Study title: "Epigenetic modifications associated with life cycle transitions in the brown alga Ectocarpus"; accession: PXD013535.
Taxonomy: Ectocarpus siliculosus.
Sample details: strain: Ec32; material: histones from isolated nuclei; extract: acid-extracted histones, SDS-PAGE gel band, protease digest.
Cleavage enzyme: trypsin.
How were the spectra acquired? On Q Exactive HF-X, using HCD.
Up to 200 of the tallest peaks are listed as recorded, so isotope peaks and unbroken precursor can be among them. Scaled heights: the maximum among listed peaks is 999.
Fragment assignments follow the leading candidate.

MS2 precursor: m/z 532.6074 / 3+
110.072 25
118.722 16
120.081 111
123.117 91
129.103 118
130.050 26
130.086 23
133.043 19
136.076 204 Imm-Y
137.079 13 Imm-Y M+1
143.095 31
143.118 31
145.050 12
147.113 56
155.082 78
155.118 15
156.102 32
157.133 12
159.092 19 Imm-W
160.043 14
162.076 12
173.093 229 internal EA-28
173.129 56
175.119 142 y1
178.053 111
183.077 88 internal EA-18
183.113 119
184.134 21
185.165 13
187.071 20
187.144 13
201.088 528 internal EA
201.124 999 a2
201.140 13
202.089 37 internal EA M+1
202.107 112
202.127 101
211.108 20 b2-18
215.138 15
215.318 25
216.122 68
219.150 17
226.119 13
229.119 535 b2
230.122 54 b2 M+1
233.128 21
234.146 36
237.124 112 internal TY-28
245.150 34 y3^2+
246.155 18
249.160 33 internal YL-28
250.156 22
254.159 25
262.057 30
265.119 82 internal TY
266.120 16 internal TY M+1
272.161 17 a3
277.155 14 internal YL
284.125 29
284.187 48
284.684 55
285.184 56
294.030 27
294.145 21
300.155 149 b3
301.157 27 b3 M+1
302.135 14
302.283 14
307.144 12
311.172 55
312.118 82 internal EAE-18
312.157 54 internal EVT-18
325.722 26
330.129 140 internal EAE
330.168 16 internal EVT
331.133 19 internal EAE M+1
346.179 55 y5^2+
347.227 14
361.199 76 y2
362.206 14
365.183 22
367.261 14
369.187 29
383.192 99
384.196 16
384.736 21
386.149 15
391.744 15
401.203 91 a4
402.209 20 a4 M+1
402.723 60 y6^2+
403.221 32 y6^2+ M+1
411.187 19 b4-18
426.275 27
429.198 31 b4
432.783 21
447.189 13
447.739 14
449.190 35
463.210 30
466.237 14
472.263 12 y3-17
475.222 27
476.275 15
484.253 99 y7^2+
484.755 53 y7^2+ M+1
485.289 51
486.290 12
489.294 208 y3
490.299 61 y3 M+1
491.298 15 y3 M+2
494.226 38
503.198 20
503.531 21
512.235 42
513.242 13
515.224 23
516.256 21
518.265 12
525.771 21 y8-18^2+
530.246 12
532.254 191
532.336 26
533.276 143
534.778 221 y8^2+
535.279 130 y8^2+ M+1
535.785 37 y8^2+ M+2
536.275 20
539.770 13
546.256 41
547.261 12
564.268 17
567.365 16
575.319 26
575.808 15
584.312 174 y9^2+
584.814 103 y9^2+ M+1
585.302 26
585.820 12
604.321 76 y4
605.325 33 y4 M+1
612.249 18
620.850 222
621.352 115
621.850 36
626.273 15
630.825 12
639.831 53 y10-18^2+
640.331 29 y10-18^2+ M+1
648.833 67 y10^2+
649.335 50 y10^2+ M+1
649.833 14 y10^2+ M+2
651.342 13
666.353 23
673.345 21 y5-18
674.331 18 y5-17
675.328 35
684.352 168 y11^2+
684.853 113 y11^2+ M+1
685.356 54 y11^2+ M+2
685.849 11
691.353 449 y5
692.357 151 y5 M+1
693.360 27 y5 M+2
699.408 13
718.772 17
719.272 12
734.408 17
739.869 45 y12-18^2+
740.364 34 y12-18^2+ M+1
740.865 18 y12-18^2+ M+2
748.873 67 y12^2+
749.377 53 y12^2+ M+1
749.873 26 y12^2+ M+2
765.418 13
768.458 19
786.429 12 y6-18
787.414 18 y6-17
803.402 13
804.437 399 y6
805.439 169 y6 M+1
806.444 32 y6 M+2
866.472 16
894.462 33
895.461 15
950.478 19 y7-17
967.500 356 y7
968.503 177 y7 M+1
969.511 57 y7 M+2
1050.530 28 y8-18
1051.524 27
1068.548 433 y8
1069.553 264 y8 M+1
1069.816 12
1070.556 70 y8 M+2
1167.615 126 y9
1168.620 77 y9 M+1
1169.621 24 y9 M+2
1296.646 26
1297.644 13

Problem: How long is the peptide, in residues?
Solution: It has 13 residues.

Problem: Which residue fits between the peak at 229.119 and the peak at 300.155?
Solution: The difference is 71.036, which corresponds to alanine (A), residue mass 71.037.

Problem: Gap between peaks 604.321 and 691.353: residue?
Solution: The observed gap, 87.032, agrees with the residue mass of serine (S), 87.032.

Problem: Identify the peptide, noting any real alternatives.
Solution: VEAEVTYLSDKWR 99%